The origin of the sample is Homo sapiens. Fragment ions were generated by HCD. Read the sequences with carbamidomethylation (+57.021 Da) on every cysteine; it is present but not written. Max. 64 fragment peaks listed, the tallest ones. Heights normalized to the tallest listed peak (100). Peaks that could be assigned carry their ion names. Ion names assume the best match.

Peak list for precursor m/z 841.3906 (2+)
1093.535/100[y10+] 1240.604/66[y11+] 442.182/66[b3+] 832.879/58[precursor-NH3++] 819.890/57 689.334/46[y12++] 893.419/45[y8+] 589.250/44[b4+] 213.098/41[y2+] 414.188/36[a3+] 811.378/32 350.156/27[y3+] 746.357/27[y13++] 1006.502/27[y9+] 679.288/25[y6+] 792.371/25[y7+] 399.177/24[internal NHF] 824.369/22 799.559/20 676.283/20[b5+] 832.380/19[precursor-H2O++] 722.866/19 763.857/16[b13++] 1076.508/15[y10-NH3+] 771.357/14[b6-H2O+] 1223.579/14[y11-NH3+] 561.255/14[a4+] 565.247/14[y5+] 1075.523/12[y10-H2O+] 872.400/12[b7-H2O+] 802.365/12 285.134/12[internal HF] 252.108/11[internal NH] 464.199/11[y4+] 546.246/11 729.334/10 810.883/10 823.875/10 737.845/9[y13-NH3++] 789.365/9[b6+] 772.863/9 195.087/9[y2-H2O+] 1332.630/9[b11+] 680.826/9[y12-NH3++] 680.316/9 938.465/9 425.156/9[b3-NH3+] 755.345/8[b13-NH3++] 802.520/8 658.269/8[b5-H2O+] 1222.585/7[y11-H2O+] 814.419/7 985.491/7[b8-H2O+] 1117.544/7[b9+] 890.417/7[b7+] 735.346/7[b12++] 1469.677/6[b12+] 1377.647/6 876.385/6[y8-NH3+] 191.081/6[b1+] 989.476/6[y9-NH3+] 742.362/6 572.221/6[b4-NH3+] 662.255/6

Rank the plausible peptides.
(carb)-FNHFSLTLNTNHGH
Certainty: high

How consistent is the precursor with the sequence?
From the calculated m/z, 841.3951, an error of -5.4 ppm follows.

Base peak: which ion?
m/z 1093.535 represents y10+, namely the last 10 residues (SLTLNTNHGH), charge 1+.

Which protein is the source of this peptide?
Glucose-6-phosphate isomerase (GPI, P06744), residues 37 to 50.